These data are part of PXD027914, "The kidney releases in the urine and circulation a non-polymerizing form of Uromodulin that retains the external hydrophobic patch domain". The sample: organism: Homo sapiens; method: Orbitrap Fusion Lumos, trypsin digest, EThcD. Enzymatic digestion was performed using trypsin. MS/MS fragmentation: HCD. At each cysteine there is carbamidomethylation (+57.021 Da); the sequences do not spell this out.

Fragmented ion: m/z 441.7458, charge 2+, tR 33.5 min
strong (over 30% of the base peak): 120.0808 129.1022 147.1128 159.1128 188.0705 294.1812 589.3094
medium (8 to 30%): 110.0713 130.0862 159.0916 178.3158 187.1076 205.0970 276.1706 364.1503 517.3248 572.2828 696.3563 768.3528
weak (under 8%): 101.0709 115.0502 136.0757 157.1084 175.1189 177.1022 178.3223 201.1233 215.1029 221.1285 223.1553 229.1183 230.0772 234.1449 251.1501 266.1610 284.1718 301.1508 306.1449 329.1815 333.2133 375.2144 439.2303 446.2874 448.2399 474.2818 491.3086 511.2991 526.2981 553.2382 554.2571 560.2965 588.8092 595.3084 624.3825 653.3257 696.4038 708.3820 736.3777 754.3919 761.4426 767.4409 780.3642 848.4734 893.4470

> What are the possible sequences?
RFAVDFK, high, 98%

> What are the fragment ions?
[(589.3094, "b5"), (120.0808, "imm F"), (129.1022, "y1-H2O"), (294.1812, "y2"), (147.1128, "y1"), (130.0862, "y1-NH3"), (187.1076, "int VD-CO"), (572.2828, "b5-NH3"), (276.1706, "y2-H2O"), (736.3777, "b6"), (474.2818, "b4"), (446.2874, "a4"), (375.2144, "b3"), (708.3820, "a6"), (215.1029, "int VD")]
Likely also present: IDVDTYR, charge 2, m/z 441.22; its peaks: y1 175.1189, b2 229.1183, y3 439.2303, y4 554.2571, y5 653.3257, y6 768.3528